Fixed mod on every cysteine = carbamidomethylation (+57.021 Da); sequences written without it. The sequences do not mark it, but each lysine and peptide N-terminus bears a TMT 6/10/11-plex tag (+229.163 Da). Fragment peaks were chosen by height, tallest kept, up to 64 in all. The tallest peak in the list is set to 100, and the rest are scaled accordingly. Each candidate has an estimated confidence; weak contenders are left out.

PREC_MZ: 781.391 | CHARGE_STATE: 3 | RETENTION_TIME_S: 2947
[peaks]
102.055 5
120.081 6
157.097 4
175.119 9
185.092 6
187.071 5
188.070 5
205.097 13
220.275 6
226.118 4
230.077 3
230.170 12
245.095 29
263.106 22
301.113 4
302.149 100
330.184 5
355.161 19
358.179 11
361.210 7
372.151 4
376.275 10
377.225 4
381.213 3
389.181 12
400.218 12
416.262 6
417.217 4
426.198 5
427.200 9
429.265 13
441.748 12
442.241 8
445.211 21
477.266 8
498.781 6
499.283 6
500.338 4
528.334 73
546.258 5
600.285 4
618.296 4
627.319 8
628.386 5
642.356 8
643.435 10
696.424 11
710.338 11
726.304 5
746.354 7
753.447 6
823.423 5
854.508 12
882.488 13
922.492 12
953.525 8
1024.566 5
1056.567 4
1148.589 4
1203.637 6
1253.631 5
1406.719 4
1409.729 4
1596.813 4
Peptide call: QAVPAGEAANDLETPM(+15.99)ISPW
Certainty: 0.95
Monoisotopic mass: 2341.1463 Da | Bonds covered: 12 of 19 | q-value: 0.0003 | Source protein: ABC transporter substrate-binding protein (DQK91_13695, A0A6P1ZF97) | Location: 107-126 | Measured neutral mass: 2341.151 Da | Stretches of unproven order: Q1-A2, P4-A5, N10-D11, L12-T14, P15-I17
Annotation: 205.10: y1 | 302.15: y2 | 389.18: y3 | 746.35: y6 | 429.27: b2 | 528.33: b3 | 696.42: b5 | 753.45: b6 | 882.49: b7 | 953.53: b8 | 1024.57: b9 | 1253.63: b11 | 1596.81: b14 | 500.34: a3 | 157.10: SP-CO internal | 185.09: SP internal | 187.07: GE internal | 226.12: PAG internal | 230.08: ND internal | 245.10: PM(+15.99) internal | 301.11: AND internal | 355.16: PAGE internal | 358.18: PM(+15.99)I internal | 372.15: AAND internal | 426.20: PAGEA internal | 445.21: PM(+15.99)IS internal | 102.06: imm. E | 230.17: cleaved tag

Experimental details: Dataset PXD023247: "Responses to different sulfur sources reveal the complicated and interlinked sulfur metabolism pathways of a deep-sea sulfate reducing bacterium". The sample under study is from Oceanidesulfovibrio marinus. The sample: run type: fraction series; strain: CS1; material: cells. The protease used was trypsin. Instrument and fragmentation method: Q Exactive Plus, HCD.